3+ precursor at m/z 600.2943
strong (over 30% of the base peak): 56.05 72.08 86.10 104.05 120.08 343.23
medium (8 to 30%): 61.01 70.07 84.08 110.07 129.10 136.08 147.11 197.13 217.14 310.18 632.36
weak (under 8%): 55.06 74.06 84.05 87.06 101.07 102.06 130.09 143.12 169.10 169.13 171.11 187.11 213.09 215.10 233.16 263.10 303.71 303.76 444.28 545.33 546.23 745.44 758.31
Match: EDYRPDFMLSTTPVK (90%)
Formula: C80H123N19O26S | Bond coverage: 6 of 14 | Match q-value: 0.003 | Termini: one end was not made by the enzyme
Peak annotations:
70.07 imm. P
72.08 imm. V
74.06 y1^2
84.05 imm. E-H2O
84.08 imm. K-NH3
86.10 imm. L/I
102.06 a1
104.05 imm. M
120.08 imm. F
129.10 y1-H2O
130.09 y1-NH3
136.08 imm. Y
147.11 y1
169.13 internal PV-CO
197.13 internal PV
213.09 internal PD
263.10 internal DF
343.23 y3
444.28 y4
545.33 y5
546.23 b4-H2O
632.36 y6
745.44 y7
758.31 b6-H2O

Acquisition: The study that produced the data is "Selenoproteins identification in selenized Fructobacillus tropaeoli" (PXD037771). Sample species: Fructobacillus tropaeoli. Sample details: strain: CRL 2034; material: cell-free extract; medium: MRSf; time: 24 h growth; extract: size-exclusion chromatography selenium peak fraction, trypsin digest. The digest was prepared with trypsin. Instrument: Q Exactive HF; fragmentation: HCD.